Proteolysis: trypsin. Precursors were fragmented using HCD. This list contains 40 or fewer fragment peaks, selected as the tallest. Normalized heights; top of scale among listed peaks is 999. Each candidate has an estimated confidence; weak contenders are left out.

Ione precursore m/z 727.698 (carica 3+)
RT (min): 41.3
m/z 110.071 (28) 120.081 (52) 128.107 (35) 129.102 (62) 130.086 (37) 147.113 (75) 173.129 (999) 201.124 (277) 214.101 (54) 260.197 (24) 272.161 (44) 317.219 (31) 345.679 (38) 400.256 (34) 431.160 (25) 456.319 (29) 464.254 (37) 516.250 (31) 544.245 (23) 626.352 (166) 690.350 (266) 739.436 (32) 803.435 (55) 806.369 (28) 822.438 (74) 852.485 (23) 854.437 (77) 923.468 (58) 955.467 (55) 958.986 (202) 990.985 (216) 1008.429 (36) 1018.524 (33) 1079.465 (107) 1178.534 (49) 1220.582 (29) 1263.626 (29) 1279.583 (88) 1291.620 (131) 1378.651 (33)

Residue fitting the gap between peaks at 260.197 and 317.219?
The residue matching the gap of 57.022 is glycine (G), residue mass 57.021.

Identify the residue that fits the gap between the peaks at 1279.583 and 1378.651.
The gap equals 99.068 and corresponds to valine (V), which has a residue mass of 99.068.

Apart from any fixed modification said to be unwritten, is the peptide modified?
Yes (oxidation on M16).

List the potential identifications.
1. SIASDYRLEEDVLPEM[Oxidation]GIK (confident, 98%)

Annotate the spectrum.
129.102: y1-18; 130.086: y1-17; 147.113: y1; 173.129: a2; 201.124: b2; 260.197: y2; 272.161: b3; 317.219: y3; 345.679: y6^2+; 400.256: y4-64; 431.160: internal-PEM[Oxidation]G; 464.254: y4; 544.245: internal-PEM[Oxidation]GI; 626.352: y6-64; 690.350: y6; 739.436: y7-64; 803.435: y7; 822.438: y14-64^2+; 854.437: y14^2+; 923.468: y16-64^2+; 955.467: y16^2+; 958.986: y17-64^2+; 990.985: y17^2+; 1279.583: b11; 1378.651: b12